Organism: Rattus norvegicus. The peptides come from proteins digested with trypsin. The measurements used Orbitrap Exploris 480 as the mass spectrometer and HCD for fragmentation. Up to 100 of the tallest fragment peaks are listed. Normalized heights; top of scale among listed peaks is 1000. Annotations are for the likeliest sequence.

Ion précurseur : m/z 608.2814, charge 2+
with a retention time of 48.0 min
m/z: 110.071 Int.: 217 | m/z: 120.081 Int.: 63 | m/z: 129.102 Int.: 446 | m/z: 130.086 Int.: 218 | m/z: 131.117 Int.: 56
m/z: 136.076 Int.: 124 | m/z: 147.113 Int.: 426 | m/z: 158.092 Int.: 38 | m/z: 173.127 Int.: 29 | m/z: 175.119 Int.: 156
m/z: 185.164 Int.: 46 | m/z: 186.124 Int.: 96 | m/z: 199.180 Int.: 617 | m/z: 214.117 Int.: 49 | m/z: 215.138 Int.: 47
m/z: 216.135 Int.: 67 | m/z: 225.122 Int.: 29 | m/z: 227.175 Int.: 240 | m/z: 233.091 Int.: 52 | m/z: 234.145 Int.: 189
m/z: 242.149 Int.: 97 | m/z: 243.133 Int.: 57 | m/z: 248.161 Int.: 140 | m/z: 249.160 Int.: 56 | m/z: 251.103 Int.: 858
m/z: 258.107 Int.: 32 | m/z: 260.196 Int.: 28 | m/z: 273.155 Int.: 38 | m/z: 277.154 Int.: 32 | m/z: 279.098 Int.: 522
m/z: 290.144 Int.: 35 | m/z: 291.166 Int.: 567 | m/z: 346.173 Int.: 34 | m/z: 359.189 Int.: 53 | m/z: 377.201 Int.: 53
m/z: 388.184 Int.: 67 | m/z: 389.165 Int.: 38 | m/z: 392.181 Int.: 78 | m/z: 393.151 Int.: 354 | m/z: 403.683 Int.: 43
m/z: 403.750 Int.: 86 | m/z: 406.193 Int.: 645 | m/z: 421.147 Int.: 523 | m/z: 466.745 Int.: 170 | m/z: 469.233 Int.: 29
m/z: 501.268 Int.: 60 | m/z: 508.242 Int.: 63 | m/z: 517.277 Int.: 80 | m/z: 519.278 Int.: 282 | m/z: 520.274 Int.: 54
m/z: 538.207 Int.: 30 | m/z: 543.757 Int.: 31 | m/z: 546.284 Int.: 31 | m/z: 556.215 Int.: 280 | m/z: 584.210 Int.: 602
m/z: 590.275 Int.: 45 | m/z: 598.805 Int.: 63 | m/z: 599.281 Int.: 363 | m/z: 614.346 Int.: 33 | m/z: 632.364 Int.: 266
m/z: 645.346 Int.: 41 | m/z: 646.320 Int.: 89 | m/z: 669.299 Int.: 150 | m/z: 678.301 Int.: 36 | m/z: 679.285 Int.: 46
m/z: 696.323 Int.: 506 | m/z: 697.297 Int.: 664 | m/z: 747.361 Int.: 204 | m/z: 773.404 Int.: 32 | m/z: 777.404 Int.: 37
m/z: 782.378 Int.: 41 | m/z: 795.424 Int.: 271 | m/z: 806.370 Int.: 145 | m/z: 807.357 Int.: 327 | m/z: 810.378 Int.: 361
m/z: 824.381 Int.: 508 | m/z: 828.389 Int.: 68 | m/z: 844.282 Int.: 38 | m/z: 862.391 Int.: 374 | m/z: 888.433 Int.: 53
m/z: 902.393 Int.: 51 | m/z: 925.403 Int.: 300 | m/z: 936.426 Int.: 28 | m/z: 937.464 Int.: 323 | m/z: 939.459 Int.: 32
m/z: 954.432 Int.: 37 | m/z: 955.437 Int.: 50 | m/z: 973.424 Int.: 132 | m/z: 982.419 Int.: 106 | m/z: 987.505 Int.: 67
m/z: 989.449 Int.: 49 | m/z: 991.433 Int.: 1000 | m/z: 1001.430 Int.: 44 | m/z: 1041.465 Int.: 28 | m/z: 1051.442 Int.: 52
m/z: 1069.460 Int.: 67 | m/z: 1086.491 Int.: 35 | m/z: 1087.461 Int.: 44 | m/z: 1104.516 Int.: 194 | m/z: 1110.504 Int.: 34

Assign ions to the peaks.
* 147.113 = y1
* 248.161 = y2
* 377.201 = y3
* 508.242 = y4
* 696.323 = y6
* 824.381 = y7
* 937.464 = y8
* 469.233 = y8(2+)
* 279.098 = b2
* 392.181 = b3
* 129.102 = y1-H2O
* 130.086 = y1-NH3
* 359.189 = y3-H2O
* 806.370 = y7-H2O
* 807.357 = y7-NH3
* 1051.442 = b9-H2O
* 251.103 = a2
* 599.281 = precursor-H2O(2+)
* 136.076 = Imm-Y

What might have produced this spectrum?
  DYIQSTMETK | confident